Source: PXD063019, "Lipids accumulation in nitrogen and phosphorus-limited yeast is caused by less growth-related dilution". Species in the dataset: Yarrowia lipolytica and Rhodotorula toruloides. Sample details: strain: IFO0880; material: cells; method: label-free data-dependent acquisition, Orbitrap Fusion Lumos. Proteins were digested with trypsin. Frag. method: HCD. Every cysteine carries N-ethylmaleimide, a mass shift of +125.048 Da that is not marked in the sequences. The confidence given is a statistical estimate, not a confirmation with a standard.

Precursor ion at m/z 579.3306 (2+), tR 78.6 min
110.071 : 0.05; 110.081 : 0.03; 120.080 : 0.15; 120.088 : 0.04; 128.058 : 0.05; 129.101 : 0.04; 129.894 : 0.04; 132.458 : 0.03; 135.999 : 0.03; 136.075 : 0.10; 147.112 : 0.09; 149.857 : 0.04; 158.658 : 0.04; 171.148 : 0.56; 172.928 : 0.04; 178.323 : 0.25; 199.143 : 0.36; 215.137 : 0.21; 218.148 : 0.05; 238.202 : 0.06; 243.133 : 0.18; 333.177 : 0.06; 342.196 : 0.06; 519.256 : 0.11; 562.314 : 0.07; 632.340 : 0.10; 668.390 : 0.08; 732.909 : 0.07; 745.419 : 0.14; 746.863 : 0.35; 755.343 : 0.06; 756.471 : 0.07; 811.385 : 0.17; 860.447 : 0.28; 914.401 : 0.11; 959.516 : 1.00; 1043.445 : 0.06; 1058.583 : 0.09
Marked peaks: 147.11 y_1 +K | 218.15 y_2 +A | 333.18 y_3 +D | 519.26 y_4 +W | 632.34 y_5 +L | 745.42 y_6 +L | 860.45 y_7 +D | 959.52 y_8 +V | 1058.58 y_9 +V | 199.14 b_2 +VV | 129.10 y_1-H2O | 171.15 a_2
Assignment: VVVDLLWDAK (prob. 99%)
Formula: C55H88N12O15
Theoretical neutral mass: 1156.6492 Da
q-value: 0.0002
Order taken from the database: none